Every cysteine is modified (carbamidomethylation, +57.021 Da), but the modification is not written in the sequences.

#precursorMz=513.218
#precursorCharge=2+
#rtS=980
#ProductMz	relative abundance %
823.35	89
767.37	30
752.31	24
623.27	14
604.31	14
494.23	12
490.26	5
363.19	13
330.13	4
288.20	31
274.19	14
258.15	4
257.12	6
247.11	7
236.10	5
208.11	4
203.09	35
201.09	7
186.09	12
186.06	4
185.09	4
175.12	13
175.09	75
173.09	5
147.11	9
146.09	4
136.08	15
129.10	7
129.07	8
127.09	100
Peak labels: 147.11 (y1 +K), 363.19 (y3 +SE), 494.23 (y4 +M), 623.27 (y5 +E), 752.31 (y6 +E), 823.35 (y7 +A), 203.09 (b2 +AM), 129.10 (y1-H2O), 258.15 (y2-H2O), 175.09 (a2), 173.09 (int(AE-CO)), 201.09 (int(AE)), 330.13 (int(AEE))
Candidates: {"AMAEEMSEK": "99%"}
Formula: C40H68N10O17S2 | Share of listed intensity explained: 52% | Protein: Caveolin-1 (CAV1, P33724) | Residues: 31-39 | Observed mass: 1024.421 Da | Residues whose order the peaks leave open: A1-M2, S7-E8

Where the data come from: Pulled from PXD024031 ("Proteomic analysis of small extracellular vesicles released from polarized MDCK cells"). The analysed material came from Canis lupus familiaris. The study asks whether polarized epithelial cells release distinct types of small extracellular vesicles from their apical and basolateral sides. Small extracellular vesicles were isolated from the conditioned media of polarized MDCK cells grown on culture inserts and analysed by shotgun proteomics. The sample: strain: MDCK; material: small extracellular vesicles (100,000 g pellet) from conditioned medium; medium: culture medium without fetal bovine serum. Proteolysis: trypsin. Instrument of acquisition: Q Exactive.